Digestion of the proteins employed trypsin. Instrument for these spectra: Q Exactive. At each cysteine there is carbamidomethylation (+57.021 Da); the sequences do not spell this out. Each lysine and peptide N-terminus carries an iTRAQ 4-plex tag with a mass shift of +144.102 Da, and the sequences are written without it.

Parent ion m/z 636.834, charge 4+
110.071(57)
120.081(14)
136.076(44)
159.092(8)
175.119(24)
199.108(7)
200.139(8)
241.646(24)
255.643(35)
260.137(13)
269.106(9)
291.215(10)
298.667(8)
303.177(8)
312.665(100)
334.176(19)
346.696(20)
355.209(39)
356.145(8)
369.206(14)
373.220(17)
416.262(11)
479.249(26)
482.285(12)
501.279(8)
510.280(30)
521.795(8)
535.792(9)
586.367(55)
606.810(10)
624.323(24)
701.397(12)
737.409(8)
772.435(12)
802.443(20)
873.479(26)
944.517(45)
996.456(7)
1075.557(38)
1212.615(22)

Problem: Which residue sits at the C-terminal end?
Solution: Arginine, written R.

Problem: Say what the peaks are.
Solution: 175.12 [y1 +R], 303.18 [y2 +Q], 416.26 [y3 +I], 586.37 [y5 +GL], 701.40 [y6 +D], 772.44 [y7 +A], 873.48 [y8 +T], 944.52 [y9 +A], 1075.56 [y10 +M], 1212.62 [y11 +H], 606.81 [y11²⁺], 260.14 [b1 +D], 373.22 [b2 +I], 510.28 [b3 +H], 255.64 [b3²⁺], 624.32 [b4 +N], 312.67 [b4²⁺], 737.41 [b5 +I], 369.21 [b5²⁺], 479.25 [b7²⁺ +YG], 535.79 [b8²⁺ +L], 355.21 [b2-H2O], 482.29 [a3], 269.11 [int HM], 334.18 [int IYG], 110.07 [immonium H], 136.08 [immonium Y]

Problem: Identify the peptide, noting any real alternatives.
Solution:
#1 DIHNIYGLYVHMATADGLIQR, 99%

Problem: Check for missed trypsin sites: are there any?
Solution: None were missed.